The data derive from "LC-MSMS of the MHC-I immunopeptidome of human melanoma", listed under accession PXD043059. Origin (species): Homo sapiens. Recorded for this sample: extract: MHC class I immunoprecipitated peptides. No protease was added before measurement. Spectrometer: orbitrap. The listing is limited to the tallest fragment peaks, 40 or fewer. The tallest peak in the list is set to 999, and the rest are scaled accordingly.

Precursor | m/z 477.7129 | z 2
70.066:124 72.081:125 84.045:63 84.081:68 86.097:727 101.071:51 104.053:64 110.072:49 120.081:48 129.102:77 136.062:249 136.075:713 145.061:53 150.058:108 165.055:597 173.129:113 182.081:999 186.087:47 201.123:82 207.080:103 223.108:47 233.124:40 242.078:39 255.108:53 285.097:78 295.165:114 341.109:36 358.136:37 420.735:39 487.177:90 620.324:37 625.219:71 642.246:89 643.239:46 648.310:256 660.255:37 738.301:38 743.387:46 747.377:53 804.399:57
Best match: GSDQNASLY, fairly high, 90%
Elemental formula: C39H59N11O17
Precursor error: +2.3 ppm
Protein: ATPase WRNIP1 (WRNIP1, Q96S55)
Taxon: Homo sapiens
Stretches of unproven order: G1-S2, D3-S7
Identified fragments: 84.05 immonium Q-NH3 | 86.10 immonium L/I | 101.07 immonium Q | 136.08 immonium Y | 145.06 b2 | 173.13 internal-SL-CO | 182.08 y1 | 186.09 internal-NA | 201.12 internal-SL | 242.08 b3-H2O | 295.17 y2 | 358.14 internal-DQN | 642.25 b7-H2O | 643.24 b7-NH3 | 660.26 b7